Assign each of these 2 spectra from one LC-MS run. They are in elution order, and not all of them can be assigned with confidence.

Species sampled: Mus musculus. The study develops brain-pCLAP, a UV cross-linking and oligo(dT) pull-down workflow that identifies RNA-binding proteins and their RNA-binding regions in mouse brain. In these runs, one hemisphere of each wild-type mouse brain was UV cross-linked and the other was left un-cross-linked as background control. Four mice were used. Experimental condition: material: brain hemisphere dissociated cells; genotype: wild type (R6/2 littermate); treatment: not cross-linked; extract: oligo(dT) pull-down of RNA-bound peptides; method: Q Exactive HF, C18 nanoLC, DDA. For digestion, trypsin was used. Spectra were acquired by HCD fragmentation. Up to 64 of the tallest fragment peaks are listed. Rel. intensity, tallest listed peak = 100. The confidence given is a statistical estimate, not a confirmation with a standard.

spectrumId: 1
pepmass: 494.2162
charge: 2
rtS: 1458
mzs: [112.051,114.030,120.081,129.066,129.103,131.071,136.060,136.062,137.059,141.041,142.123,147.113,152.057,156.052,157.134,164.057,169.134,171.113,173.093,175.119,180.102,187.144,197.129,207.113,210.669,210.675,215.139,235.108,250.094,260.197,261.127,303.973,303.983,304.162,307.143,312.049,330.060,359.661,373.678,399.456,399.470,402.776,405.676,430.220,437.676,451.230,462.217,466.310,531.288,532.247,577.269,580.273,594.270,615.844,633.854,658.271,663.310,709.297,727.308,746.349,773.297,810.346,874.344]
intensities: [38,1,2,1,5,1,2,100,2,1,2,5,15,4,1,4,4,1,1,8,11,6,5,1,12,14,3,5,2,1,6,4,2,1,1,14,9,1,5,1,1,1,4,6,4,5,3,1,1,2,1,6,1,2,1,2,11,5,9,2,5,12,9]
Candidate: IM[Oxidation]M[Oxidation]EFER (prob. 90%)
Precursor error: -2.3 ppm; Cleavages seen: 6 of 6; Protein: Charged multivesicular body protein 2a (Chmp2a, Q9DB34)
Annotated peaks: F immonium (120.08), y1 (175.12), b2-CH4SO (197.13), b2 (261.13), y2 (304.16), y6-CH4SO 2+ (405.68), y6 2+ (437.68), y3 (451.23), precursor-CH4SO 2+ (462.22), y4 (580.27), y5-CH4SO (663.31), y5-H2O (709.30), y5 (727.31), y6-CH4SO (810.35), y6 (874.34)

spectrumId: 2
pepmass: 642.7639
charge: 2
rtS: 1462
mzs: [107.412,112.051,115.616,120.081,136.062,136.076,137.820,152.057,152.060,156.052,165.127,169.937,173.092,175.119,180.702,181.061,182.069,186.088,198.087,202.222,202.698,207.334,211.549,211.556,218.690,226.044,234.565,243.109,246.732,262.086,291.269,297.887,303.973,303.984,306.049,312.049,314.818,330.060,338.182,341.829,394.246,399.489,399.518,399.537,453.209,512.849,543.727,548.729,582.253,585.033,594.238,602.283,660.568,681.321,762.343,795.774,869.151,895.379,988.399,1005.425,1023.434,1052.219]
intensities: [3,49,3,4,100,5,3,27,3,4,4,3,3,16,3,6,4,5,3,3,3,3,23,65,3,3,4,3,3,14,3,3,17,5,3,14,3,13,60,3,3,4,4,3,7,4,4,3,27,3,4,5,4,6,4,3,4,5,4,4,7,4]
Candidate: no peptide assigned